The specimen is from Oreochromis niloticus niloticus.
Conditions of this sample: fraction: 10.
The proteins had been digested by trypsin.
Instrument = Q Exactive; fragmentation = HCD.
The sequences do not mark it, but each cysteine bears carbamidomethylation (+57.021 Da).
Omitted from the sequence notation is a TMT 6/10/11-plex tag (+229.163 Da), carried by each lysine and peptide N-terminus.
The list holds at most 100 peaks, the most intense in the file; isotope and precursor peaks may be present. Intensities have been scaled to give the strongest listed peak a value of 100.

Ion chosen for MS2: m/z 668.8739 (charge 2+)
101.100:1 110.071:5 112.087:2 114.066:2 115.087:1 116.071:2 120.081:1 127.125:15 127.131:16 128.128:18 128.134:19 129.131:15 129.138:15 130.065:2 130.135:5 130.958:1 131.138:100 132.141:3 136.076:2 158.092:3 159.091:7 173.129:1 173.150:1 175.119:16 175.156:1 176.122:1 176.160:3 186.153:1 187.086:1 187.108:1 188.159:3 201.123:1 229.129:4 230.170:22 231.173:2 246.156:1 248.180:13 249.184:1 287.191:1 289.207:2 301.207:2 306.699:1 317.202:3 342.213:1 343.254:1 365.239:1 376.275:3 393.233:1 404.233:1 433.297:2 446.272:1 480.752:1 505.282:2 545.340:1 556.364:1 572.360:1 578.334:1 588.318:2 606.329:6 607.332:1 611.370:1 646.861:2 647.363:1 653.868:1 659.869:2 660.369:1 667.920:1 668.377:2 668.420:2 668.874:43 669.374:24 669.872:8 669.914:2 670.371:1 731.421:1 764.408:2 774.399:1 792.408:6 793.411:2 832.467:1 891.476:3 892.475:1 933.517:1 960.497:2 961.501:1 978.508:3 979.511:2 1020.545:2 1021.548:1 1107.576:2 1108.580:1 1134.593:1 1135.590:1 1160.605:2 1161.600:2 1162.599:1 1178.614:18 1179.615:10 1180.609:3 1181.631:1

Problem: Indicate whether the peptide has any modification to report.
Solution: No modification to report.

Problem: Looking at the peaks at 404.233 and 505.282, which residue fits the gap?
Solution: The gap is 101.049, which matches threonine (T), residue mass 101.048.

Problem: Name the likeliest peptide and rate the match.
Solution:
* SSTTWVSLAR 99%

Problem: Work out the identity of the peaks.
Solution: imm. R-NH3 at 112.087, tag reporter at 127.125, tag reporter at 127.131, tag reporter at 128.128, tag reporter at 128.134, tag reporter at 129.131, tag reporter at 129.138, tag reporter at 130.135, tag reporter at 131.138, tag reporter isotope at 132.141, y1-NH3 at 158.092, imm. W at 159.091, y1 at 175.119, y1 isotope at 176.122, y2-NH3 at 229.129, whole tag at 230.170, whole tag isotope at 231.173, y2 at 246.156, a1 at 289.207, b1 at 317.202, y3-NH3 at 342.213, b2 at 404.233, y4 at 446.272, b3 at 505.282, y5 at 545.340, a4 at 578.334, b4-H2O at 588.318, b4 at 606.329, b4 isotope at 607.332, prec-H2O++ at 659.869, prec-H2O++ isotope at 660.369, prec++ at 668.874, prec++ isotope at 669.374, prec++ 2nd isotope at 669.872, prec++ 3rd isotope at 670.371, y6 at 731.421, a5 at 764.408, b5-H2O at 774.399, b5 at 792.408, b5 isotope at 793.411, y7 at 832.467, b6 at 891.476, b6 isotope at 892.475, y8 at 933.517, b7-H2O at 960.497, b7-H2O isotope at 961.501, b7 at 978.508, b7 isotope at 979.511, y9 at 1020.545, y9 isotope at 1021.548

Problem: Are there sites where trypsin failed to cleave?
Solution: The peptide contains none.

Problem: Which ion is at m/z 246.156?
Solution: The m/z 246.156 peak is y2, meaning the last 2 residues (AR), charge 1+.